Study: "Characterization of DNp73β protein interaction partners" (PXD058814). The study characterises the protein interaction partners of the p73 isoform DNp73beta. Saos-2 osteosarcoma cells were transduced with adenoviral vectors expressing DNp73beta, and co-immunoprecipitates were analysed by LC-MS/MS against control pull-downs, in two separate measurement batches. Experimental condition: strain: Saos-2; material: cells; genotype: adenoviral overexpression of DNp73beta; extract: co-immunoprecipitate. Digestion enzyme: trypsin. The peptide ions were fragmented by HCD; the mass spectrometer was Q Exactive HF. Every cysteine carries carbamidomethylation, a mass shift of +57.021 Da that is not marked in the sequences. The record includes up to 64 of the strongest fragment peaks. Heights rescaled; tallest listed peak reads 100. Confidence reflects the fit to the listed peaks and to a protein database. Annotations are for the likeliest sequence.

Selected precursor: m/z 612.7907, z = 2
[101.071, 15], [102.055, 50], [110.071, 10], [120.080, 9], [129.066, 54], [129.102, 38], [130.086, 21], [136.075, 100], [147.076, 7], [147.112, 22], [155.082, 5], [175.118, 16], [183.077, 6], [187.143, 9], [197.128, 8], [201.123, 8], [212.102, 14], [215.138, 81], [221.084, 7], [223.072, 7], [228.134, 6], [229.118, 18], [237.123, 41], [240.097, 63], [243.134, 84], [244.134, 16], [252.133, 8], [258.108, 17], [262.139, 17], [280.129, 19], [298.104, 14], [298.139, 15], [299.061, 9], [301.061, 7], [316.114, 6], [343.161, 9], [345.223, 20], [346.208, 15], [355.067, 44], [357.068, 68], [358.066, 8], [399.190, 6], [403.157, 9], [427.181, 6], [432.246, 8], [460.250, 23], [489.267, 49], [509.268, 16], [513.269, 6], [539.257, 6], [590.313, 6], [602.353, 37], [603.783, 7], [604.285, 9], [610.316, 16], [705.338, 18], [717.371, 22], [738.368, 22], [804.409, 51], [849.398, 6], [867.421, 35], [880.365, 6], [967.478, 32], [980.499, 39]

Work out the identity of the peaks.
147.112 → y1
262.139 → y2
432.246 → y4
489.267 → y5
602.353 → y6
717.371 → y7
804.409 → y8
967.478 → y9
258.108 → b2
129.102 → y1-H2O
130.086 → y1-NH3
244.134 → y2-H2O
539.257 → y10-H2O++
240.097 → b2-H2O
403.157 → b3-H2O
102.055 → a1
603.783 → prec-H2O++
604.285 → prec-NH3++
228.134 → int IGG
343.161 → int DIGG
101.071 → Imm-Q
136.075 → Imm-Y

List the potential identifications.
EQYSDIGGLDK - 0.99

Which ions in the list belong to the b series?
b2.

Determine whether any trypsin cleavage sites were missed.
Zero.

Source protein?
26S proteasome regulatory subunit 6A (PSMC3, P17980), residues 183 to 193.